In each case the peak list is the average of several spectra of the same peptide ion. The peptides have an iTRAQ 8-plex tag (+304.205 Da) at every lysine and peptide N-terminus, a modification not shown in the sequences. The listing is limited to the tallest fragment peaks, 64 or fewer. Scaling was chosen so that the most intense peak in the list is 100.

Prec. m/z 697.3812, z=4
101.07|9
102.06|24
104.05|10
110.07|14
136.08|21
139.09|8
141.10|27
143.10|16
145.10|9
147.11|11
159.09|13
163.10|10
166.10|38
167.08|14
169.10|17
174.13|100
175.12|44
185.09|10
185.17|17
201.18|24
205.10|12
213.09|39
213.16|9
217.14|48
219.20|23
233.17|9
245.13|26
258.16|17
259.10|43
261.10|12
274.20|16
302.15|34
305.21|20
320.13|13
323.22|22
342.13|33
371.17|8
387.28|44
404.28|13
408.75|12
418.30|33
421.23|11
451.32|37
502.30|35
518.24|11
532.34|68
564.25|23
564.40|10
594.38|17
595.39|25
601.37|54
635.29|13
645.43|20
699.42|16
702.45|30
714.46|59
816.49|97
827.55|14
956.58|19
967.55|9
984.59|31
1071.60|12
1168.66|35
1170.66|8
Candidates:
#1 LNIGNPAPFGFDAPDEILVDVIR | 0.99
Modified residues: only the fixed ones | Calculated mass: 2785.4957 Da | Intensity explained: 48% | Bonds covered: 14 of 22 | Order taken from the database: P6-A7, P8-A13, P14-D15, V21-I22
Annotated peaks: y1 at 175.12, y3 at 387.28, y4 at 502.30, y5 at 601.37, y6 at 714.46, y7 at 827.55, y8 at 956.58, y10 at 1168.66, b1 at 418.30, b2 at 532.34, b3 at 645.43, b4 at 702.45, b5 at 816.49, b7 at 984.59, b7-NH3 at 967.55, int PFG at 302.15, int GFD at 320.13, int PDE at 342.13, int PFGFD at 564.25, int PFGFDA at 635.29, E immonium at 102.06, whole tag at 305.21

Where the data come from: organism=Escherichia coli. Fragmentation: HCD.